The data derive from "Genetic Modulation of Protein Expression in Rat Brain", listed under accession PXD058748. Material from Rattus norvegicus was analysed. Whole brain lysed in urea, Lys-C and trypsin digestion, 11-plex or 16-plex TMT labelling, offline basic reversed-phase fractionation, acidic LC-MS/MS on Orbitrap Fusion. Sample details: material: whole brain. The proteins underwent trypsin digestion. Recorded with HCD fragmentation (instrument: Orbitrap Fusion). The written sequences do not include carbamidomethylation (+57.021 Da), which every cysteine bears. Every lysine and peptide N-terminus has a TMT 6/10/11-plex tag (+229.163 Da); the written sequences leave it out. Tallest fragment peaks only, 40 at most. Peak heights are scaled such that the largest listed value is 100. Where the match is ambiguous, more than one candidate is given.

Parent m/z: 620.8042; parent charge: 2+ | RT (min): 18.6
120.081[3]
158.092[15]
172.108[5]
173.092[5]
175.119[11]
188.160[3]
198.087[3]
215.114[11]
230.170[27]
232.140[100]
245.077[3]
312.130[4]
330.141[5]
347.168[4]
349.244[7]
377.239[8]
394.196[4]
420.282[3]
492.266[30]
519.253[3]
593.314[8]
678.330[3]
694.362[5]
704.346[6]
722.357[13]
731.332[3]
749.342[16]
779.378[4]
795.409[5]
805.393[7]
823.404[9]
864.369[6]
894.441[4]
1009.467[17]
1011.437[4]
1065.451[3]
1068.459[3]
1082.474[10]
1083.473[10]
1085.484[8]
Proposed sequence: FDETTADGR (confidence 98%)
Modifications: only the fixed ones; Molecular formula: C49[13C]4H82N13[15N]O20; Matched intensity: 83%; Protein's organism: Rattus norvegicus; Observed mass: 1239.594 Da; Order not shown by the fragments: E3-T4
Explained peaks:
120.081[3] [imm(F)]
158.092[15] [y1-NH3]
172.108[5] [unassigned]
173.092[5] [internal TA]
175.119[11] [y1]
188.160[3] [unassigned]
198.087[3] [unassigned]
215.114[11] [y2-NH3]
230.170[27] [cleaved tag]
232.140[100] [y2]
245.077[3] [internal DE]
312.130[4] [unassigned]
330.141[5] [y3-NH3]
347.168[4] [y3]
349.244[7] [a1]
377.239[8] [b1]
394.196[4] [unassigned]
420.282[3] [unassigned]
492.266[30] [b2]
519.253[3] [y5]
593.314[8] [a3]
678.330[3] [unassigned]
694.362[5] [a4]
704.346[6] [b4-H2O]
722.357[13] [b4]
731.332[3] [y7-H2O]
749.342[16] [y7]
779.378[4] [unassigned]
795.409[5] [a5]
805.393[7] [b5-H2O]
823.404[9] [b5]
864.369[6] [y8]
894.441[4] [b6]
1009.467[17] [b7]
1011.437[4] [unassigned]
1065.451[3] [unassigned]
1068.459[3] [unassigned]
1082.474[10] [unassigned]
1083.473[10] [unassigned]
1085.484[8] [unassigned]